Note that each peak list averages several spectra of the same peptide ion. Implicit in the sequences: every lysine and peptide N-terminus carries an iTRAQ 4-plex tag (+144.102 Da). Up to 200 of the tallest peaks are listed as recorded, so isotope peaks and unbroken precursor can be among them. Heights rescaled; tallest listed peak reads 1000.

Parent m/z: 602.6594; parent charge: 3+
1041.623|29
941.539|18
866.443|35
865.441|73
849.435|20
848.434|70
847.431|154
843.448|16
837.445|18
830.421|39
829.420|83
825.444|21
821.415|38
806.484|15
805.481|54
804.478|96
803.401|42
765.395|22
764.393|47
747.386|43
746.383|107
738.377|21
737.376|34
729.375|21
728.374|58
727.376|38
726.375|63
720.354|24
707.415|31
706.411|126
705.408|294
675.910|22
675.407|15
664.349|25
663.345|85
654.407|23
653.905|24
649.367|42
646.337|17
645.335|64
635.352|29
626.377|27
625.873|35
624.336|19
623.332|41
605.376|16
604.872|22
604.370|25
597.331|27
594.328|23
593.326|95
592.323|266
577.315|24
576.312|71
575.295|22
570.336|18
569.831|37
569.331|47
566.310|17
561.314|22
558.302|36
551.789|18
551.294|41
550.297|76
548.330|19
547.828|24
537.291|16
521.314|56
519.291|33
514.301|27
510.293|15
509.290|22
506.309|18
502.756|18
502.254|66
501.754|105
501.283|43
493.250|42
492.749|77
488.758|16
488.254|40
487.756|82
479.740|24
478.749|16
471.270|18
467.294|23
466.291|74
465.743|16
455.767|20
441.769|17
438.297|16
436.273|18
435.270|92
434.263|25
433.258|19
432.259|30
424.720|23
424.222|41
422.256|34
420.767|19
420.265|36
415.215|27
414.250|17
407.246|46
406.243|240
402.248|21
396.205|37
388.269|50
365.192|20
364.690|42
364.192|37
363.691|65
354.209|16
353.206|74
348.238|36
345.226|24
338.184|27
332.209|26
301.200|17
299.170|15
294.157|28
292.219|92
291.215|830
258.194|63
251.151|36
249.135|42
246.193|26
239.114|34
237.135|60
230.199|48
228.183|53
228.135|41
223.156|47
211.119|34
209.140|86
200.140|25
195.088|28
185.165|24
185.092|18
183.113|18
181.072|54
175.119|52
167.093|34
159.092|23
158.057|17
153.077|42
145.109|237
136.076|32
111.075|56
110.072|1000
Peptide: LSSSGSTTHVLWDK
Est. probability: 0.99
Calculated mass: 1804.9563 Da | Matched intensity: 65% | Stretches of unproven order: none
Explained peaks: 110.07 imm. H | 111.08 imm. H isotope | 145.11 intact tag | 159.09 imm. W | 209.14 int HV-CO | 211.12 int TH-CO | 230.20 a1 | 237.14 int HV | 239.11 int TH | 258.19 b1 | 291.22 y1 | 292.22 y1 isotope | 338.18 int THV | 345.23 b2 | 353.21 y4²⁺ | 406.24 y2 | 407.25 y2 isotope | 414.25 b3-H2O | 432.26 b3 | 471.27 y6²⁺ | 492.75 b9-H2O²⁺ | 493.25 b9-H2O²⁺ isotope | 501.28 b4-H2O | 501.75 b9²⁺ | 502.25 b9²⁺ isotope | 502.76 b9²⁺ 2nd isotope | 519.29 b4 | 551.29 b10²⁺ | 551.79 b10²⁺ isotope | 558.30 b5-H2O | 575.30 y3-NH3 | 576.31 b5 | 577.32 b5 isotope | 592.32 y3 | 593.33 y3 isotope | 594.33 y3 2nd isotope | 635.35 a6 | 645.34 b6-H2O | 646.34 b6-H2O isotope | 663.35 b6 | 664.35 b6 isotope | 705.41 y4 | 706.41 y4 isotope | 707.42 y4 2nd isotope | 746.38 b7-H2O | 747.39 b7-H2O isotope | 764.39 b7 | 765.40 b7 isotope | 804.48 y5 | 805.48 y5 isotope | 806.48 y5 2nd isotope | 837.45 a8 | 847.43 b8-H2O | 848.43 b8-H2O isotope | 849.44 b8-H2O 2nd isotope | 865.44 b8 | 866.44 b8 isotope | 941.54 y6

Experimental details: Species sampled: Plasmodium falciparum. Peptide fragmentation: HCD.